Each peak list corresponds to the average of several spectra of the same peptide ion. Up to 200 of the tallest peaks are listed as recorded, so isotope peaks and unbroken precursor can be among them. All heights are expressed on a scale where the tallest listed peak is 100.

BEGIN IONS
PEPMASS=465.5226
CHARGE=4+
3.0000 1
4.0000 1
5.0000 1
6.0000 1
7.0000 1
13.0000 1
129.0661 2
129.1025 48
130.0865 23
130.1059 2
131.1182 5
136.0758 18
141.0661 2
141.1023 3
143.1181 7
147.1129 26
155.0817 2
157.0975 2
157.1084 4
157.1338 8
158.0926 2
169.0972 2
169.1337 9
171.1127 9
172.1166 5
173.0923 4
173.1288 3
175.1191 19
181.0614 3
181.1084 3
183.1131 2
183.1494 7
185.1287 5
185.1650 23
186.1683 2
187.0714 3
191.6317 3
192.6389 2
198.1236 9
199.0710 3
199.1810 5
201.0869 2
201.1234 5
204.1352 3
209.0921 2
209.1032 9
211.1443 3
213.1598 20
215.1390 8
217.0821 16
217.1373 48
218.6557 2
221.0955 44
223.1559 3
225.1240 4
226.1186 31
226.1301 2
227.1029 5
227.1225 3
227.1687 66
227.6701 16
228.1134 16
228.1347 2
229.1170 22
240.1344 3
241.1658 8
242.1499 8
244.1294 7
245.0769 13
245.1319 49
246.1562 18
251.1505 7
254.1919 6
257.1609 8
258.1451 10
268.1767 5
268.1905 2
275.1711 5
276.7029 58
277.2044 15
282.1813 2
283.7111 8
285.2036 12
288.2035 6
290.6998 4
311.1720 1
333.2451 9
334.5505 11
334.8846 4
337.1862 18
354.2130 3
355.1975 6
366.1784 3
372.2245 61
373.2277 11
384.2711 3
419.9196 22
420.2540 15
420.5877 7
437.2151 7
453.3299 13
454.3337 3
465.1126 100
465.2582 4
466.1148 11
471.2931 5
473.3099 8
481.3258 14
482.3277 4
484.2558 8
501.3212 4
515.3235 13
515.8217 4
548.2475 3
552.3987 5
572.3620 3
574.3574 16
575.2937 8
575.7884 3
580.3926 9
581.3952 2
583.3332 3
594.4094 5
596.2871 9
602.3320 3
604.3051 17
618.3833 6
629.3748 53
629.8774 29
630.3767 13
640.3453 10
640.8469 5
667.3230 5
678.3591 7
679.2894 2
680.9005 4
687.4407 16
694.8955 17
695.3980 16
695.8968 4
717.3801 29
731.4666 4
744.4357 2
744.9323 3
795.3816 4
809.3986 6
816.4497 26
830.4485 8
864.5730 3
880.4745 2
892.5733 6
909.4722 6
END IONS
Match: RKPVVLQAHLDMVPQK (prob. 0.99)
PTMs: none
Intensity explained: 34%
From protein: Cytosol non-specific dipeptidase (pepD, P15288)
Position in protein: 68-83
Residues whose order the peaks leave open: R1-K2, L6-A8, L10-D11
Fragment assignments: 129.10 y1-H2O; 130.09 y1-NH3; 130.11 y1-H2O+i; 147.11 y1; 191.63 b3^2; 241.17 b4^2; 257.16 y2-H2O; 258.15 y2-NH3; 268.18 b2-NH3; 275.17 y2; 285.20 b2; 290.70 b5^2; 354.21 y3-H2O; 355.20 y3-NH3; 366.18 internal HLD; 372.22 y3; 373.23 y3+i; 419.92 b11^3; 420.25 b11^3+i; 420.59 b11^3+2i; 437.22 internal AHLD; 453.33 a4; 454.33 a4+i; 471.29 y4; 481.33 b4; 482.33 b4+i; 484.26 y8^2; 515.32 b9^2; 515.82 b9^2+i; 552.40 a5; 575.29 y10-NH3^2; 575.79 y10-NH3^2+i; 580.39 b5; 581.40 b5+i; 602.33 y5; 629.37 b11^2; 629.88 b11^2+i; 630.38 b11^2+2i; 640.35 y11^2; 640.85 y11^2+i; 694.90 b12^2; 695.40 b12^2+i; 695.90 b12^2+2i; 744.44 b13^2; 744.93 b13^2+i; 830.45 y7; 864.57 a8; 892.57 b8

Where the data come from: Species sampled: Escherichia coli. The peptide ions were fragmented by HCD.